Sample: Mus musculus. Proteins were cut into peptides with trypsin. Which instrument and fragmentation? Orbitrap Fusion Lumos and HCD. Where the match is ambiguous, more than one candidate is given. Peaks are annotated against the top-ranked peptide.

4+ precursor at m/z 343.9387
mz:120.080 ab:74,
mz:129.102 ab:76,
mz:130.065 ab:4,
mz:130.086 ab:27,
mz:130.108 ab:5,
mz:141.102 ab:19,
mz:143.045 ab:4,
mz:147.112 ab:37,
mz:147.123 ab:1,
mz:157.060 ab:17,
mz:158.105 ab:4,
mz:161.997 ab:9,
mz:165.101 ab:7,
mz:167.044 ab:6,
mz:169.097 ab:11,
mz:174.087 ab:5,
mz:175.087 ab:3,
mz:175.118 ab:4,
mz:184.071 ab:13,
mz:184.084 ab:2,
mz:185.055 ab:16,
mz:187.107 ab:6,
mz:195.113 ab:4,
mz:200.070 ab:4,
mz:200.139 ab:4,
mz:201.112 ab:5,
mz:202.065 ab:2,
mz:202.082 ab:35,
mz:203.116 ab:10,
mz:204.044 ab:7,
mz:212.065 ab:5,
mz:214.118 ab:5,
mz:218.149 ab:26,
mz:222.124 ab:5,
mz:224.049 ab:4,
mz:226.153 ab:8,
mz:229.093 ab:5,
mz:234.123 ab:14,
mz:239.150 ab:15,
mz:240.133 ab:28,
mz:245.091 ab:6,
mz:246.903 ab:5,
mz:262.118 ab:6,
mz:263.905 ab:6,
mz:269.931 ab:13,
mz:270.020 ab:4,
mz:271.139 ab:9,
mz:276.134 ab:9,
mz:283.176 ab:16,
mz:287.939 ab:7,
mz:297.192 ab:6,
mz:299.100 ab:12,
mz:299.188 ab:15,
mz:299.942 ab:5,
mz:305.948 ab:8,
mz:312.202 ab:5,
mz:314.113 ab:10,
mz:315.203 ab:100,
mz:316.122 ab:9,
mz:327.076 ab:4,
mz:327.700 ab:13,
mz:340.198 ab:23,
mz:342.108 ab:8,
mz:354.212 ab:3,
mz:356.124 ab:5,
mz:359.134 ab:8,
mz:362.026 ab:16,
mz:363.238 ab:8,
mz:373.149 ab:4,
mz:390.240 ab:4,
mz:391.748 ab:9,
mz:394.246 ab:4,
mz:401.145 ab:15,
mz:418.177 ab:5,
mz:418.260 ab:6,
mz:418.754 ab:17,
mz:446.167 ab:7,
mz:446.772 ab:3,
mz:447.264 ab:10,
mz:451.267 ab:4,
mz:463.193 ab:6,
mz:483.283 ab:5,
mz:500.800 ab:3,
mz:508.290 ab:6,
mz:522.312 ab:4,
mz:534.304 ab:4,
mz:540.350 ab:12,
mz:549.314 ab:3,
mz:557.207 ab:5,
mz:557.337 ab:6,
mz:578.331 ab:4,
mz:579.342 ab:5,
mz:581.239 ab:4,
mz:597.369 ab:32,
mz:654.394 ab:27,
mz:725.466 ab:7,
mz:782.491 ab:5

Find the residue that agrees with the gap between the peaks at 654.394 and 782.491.
Gap 128.097: lysine (K), residue mass 128.095.

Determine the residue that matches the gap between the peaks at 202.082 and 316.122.
The gap is 114.040, which matches asparagine (N), residue mass 114.043.

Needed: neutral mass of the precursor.
Neutral mass: 1371.726 Da; formula: (m/z − 1.00728) × 4.

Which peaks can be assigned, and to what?
147.112 (y1 +K), 218.149 (y2 +A), 315.203 (y3 +P), 158.105 (y3(2+)), 557.337 (y4 +K[+114.0429]), 654.394 (y5 +P), 327.700 (y5(2+)), 782.491 (y6 +K), 391.748 (y6(2+)), 202.082 (b2 +SN), 316.122 (b3 +N), 463.193 (b4 +F), 129.102 (y1-H2O), 130.086 (y1-NH3), 200.139 (y2-H2O), 297.192 (y3-H2O), 447.264 (y7-NH3(2+)), 184.071 (b2-H2O), 185.055 (b2-NH3), 299.100 (b3-NH3), 446.167 (b4-NH3), 174.087 (a2), 354.212 (int(QKP)), 508.290 (int(PK[+114.0429]PA)), 120.080 (Imm-F)

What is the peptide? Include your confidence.
SNNFQKPK[+114.0429]PAK (near certain)

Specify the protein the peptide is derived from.
Myosin-4 (Myh4, Q5SX39), residues 563 to 573; it is shared, with other genes numbering 2.

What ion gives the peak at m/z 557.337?
m/z 557.337, ion y4, the last 4 residues (KPAK), charge 1+.

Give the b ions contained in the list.
b2, b3 and b4.

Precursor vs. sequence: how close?
The calculated m/z comes out at 343.9388, for an error of -0.1 ppm.